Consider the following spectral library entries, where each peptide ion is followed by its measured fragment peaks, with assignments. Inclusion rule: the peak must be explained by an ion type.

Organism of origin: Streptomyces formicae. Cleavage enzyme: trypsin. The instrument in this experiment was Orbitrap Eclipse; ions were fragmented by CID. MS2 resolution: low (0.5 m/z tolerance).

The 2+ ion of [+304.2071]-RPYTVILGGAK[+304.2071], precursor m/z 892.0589
```text
(451.27;31) "y1"
(461.25;33) "b1"
(522.36;13) "y2"
(579.25;23) "y3"
(636.35;68) "y4"
(637.36;8) "y4 isotope"
(749.52;55) "y5"
(750.42;9) "y5 isotope"
(822.29;8) "b4"
(862.50;31) "y6"
(883.44;51) "precursor-H2O++"
(921.48;18) "b5"
(1006.63;9) "a6"
(1017.56;9) "b6-NH3"
(1034.57;47) "b6"
(1062.65;9) "y8"
(1119.68;12) "a7"
(1130.61;7) "b7-NH3"
(1147.76;69) "b7"
(1148.59;6) "b7 isotope"
(1204.72;23) "b8"
(1205.77;6) "b8 isotope"
(1261.69;17) "b9"
(1304.84;19) "y10-H2O or a10"
(1322.82;100) "y10"
(1323.72;11) "y10 isotope"
(1332.80;55) "b10"
(1333.70;16) "b10 isotope"
```
Estimated confidence: 99%